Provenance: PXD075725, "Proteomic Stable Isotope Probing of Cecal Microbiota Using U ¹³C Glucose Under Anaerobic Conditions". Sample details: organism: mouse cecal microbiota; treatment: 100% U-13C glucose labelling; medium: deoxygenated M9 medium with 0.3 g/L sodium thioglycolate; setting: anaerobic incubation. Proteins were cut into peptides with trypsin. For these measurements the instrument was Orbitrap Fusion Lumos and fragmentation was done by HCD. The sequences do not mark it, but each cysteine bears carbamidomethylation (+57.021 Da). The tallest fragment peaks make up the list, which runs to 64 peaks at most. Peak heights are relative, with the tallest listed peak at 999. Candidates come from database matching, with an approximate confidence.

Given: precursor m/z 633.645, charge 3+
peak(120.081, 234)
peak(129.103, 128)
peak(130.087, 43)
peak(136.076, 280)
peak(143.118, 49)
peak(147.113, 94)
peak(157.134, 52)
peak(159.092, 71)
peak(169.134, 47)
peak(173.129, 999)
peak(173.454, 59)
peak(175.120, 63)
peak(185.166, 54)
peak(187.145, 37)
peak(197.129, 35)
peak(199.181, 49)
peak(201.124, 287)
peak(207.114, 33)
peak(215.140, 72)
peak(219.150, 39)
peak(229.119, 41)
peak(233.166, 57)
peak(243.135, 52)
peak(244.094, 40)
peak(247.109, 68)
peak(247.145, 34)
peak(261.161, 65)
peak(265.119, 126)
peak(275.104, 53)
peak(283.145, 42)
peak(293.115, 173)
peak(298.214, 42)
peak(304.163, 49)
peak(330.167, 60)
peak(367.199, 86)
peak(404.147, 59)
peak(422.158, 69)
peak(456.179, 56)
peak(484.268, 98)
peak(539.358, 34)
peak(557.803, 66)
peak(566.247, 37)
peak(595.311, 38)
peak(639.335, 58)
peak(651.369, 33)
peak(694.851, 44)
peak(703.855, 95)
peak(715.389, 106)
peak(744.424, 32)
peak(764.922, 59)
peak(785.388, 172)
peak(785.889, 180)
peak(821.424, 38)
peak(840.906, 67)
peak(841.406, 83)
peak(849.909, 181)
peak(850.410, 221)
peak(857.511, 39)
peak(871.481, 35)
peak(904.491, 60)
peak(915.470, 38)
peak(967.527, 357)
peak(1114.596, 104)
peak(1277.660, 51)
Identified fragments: 147.113 (y1 +K), 367.199 (y3 +GY), 595.311 (y5 +LD), 967.527 (y8 +PFK), 484.268 (y8^2), 1114.596 (y9 +F), 557.803 (y9^2), 1277.660 (y10 +Y), 639.335 (y10^2), 703.855 (y11^2 +E), 785.388 (y12^2 +Y), 849.909 (y13^2 +E), 201.124 (b2 +SL), 330.167 (b3 +E), 129.103 (y1-H2O), 130.087 (y1-NH3), 694.851 (y11-H2O^2), 840.906 (y13-H2O^2), 173.129 (a2), 215.140 (int. LE-CO), 229.119 (int. LD), 243.135 (int. LE), 265.119 (int. EY-CO), 275.104 (int. EY-H2O), 293.115 (int. EY), 404.147 (int. EYE-H2O), 422.158 (int. EYE), 456.179 (int. YEY), 120.081 (immonium F), 136.076 (immonium Y), 785.889 (y12^2 M+1), 841.406 (y13-H2O^2 M+1), 850.410 (y13^2 M+1)
Peptide call: SLEYEYFPFKLDGYK
Posterior probability: 0.99
Modifications: none; Calculated monoisotopic mass: 1897.9138 Da; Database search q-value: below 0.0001; Neutral mass: 1897.913 Da; Order not shown by the fragments: S1-L2, P8-K10, L11-D12, G13-Y14